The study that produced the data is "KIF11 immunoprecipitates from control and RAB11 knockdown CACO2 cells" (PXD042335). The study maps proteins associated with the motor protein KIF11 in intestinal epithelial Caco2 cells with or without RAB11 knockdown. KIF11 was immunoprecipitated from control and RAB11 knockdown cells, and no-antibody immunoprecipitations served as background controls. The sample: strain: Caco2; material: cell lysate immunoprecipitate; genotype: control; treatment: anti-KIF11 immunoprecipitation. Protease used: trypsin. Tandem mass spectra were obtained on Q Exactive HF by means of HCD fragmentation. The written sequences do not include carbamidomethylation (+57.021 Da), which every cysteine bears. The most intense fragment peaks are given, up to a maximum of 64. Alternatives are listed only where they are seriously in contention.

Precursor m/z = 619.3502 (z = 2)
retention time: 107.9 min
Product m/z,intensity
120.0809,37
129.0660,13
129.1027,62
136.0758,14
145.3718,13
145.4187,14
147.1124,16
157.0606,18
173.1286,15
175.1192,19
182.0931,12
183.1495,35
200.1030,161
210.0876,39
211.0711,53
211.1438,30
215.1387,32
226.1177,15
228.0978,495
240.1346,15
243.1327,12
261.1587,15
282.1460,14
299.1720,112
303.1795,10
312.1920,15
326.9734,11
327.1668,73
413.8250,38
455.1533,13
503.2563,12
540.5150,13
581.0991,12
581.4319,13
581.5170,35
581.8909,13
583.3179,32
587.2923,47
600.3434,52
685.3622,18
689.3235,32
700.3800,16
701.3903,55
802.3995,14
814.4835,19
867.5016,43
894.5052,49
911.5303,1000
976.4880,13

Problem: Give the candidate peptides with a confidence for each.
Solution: [+42.0106]-NAVPITPTLNR (good)

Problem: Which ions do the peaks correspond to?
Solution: 129.0660: a1 | 157.0606: b1 | 175.1192: y1 | 183.1495: int(PI-CO) | 200.1030: a2 | 210.0876: b2-H2O | 211.0711: b2-NH3 | 211.1438: int(PI) | 215.1387: int(IT) | 228.0978: b2 | 299.1720: a3 | 312.1920: int(PIT) | 327.1668: b3 | 583.3179: y5-NH3 | 600.3434: y5 | 701.3903: y6 | 814.4835: y7 | 894.5052: y8-NH3 | 911.5303: y8

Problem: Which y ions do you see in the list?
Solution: y1, y5, y6, y7 and y8.

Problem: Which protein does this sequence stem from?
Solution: Alpha-S2-casein (CSN1S2, P02663, Bos taurus), residues 130 to 140.